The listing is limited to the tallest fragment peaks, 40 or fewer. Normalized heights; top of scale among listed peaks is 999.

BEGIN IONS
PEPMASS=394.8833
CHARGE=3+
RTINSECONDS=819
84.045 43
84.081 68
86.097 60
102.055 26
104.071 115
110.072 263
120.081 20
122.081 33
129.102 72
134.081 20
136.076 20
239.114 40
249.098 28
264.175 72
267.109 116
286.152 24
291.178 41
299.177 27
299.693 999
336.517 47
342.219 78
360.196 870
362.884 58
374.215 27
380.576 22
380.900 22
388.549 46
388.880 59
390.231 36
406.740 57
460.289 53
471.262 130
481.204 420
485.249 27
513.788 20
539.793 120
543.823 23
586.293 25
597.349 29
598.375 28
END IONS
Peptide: REAQTHIRAT
Confidence: 0.90
Other possibilities: none in contention
PTMs: none
Calculated mass: 1181.6265 Da
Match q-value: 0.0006
Measured neutral mass: 1181.628 Da
Residues whose order the peaks leave open: R1-E2, A3-Q4, I7-T10
Ion assignments: 460.289 [y4]; 597.349 [y5]; 299.177 [y5^2]; 286.152 [b2]; 485.249 [b4]; 586.293 [b5]; 102.055 [y1-H2O]; 388.880 [parent-H2O^3]; 84.045 [imm E-H2O]; 86.097 [imm L/I]; 110.072 [imm H]

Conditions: Derived from Homo sapiens. Experimental condition: strain: HMy2.C1R transfected with HLA-B*40:02; material: B lymphoblastoid cells; extract: HLA class I-bound peptides (W6/32 immunoaffinity, acid elution). Digestion enzyme: none used. The fragmentation method was HCD, and the measurements were made on Q Exactive.